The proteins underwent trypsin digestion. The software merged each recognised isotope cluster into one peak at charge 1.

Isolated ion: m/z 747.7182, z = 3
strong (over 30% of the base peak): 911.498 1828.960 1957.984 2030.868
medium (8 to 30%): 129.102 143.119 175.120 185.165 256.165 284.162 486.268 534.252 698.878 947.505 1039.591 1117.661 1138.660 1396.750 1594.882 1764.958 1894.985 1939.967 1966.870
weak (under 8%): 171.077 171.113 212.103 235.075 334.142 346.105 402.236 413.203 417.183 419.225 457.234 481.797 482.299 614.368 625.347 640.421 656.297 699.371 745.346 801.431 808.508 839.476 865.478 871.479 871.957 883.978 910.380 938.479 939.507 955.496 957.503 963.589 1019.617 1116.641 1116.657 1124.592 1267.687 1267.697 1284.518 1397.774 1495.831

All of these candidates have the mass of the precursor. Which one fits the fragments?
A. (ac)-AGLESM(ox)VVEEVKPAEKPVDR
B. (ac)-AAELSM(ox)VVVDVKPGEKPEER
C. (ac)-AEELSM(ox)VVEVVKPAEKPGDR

Best fit: A

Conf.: firm, 99%
Assignments: internal-GL-CO 143.119, b2+ 171.077, internal-GL 171.113, y1+ 175.120, internal-SM(ox) 235.075, a3+ 256.165, b3+ 284.162, internal-SM(ox)V 334.142, b4+ 413.203, internal-VVEE 457.234, y4+ 486.268, y5+ 614.368, y11-H2O++ 625.347, y12++ 698.878, y8+ 911.498, y9+ 1039.591, y10+ 1138.660, y11+ 1267.697, y12+ 1396.750, y13+ 1495.831, y14+ 1594.882, y16-CH4SO+ 1764.958, y16+ 1828.960, y17-H2O+ 1939.967, y17+ 1957.984